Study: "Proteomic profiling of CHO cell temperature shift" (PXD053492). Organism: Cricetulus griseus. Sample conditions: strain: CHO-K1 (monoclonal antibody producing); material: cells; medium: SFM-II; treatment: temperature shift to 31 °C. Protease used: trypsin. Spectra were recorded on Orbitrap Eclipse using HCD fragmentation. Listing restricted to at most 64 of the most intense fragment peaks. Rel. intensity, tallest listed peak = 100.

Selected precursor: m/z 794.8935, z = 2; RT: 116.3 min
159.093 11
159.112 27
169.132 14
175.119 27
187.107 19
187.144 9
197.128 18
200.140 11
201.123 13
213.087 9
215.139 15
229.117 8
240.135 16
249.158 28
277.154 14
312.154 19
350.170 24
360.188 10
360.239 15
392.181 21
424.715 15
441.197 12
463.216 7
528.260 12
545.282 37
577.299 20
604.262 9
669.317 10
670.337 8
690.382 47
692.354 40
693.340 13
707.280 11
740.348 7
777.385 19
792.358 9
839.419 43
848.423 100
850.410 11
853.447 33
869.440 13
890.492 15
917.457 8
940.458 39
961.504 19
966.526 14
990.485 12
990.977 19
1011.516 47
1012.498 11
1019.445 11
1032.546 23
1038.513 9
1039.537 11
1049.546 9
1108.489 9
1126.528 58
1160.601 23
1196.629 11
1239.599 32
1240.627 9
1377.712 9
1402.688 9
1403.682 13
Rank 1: SVYLDATFFPC[Carbamidomethyl]LR
Probability: 0.99
Lower-ranked matches: none found
Modified residues: carbamidomethylation on C11
Calculated monoisotopic mass: 1587.7756 Da
Precursor mass error: -2.0 ppm
Precursor neutral mass: 1587.772 Da
Identified fragments: a2 = 159.11, y1 = 175.12, b2 = 187.11, b3 = 350.17, int YLD = 392.18, int YLDA = 463.22, y4-NH3 = 528.26, y4 = 545.28, y5 = 692.35, y11-NH3++ = 693.34, y6 = 839.42, y7 = 940.46, y8 = 1011.52, y9 = 1126.53, y10 = 1239.60, y11 = 1402.69, y11 13C = 1403.68